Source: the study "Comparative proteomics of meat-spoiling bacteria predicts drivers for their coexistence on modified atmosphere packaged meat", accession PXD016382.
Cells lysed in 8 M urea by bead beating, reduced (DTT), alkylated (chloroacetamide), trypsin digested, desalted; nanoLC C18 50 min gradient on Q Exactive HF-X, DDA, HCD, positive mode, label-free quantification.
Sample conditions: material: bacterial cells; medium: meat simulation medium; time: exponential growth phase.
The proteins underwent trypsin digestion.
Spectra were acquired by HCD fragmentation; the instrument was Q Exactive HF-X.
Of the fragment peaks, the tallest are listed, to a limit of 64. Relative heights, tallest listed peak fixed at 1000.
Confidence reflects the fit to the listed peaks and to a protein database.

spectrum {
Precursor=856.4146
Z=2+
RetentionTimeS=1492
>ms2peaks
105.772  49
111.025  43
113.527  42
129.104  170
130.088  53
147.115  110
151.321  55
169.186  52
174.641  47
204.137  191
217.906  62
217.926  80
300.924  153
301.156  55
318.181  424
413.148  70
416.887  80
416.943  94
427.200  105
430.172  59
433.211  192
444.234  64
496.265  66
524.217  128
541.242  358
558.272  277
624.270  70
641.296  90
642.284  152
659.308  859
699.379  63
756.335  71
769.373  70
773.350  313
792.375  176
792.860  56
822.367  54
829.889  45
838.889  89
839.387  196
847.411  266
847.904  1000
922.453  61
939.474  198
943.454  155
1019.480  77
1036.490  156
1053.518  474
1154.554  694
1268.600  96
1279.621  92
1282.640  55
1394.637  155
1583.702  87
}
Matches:
1. KSNNNPNGLNPEDNGK, probability 0.99
PTMs: none
Chemical formula: C68H110N24O28
Theoretical neutral mass: 1710.7921 Da
Precursor mass error: +13.1 ppm
Intensity explained: 81%
Observed mass: 1710.815 Da
Order taken from the database: S2-N4, P6-N7, G8-L9, P11-E12
Marked peaks: 129.104 = y_1-H2O, 130.088 = y_1-NH3, 147.115 = y_1, 204.137 = y_2, 301.156 = y_3-NH3, 318.181 = y_3, 427.200 = b_4-NH3, 430.172 = internal SNNN, 433.211 = y_4, 444.234 = b_4, 541.242 = b_5-NH3, 558.272 = b_5, 641.296 = y_6-H2O, 642.284 = y_6-NH3, 659.308 = y_6, 756.335 = y_7-NH3, 769.373 = b_7, 773.350 = y_7, 792.375 = y_15++, 847.411 = precursor-H2O++, 847.904 = precursor-NH3++, 922.453 = b_9-NH3, 939.474 = b_9, 943.454 = y_9, 1036.490 = b_10-NH3, 1053.518 = b_10, 1154.554 = y_11, 1268.600 = y_12, 1279.621 = b_12, 1394.637 = b_13, 1583.702 = y_15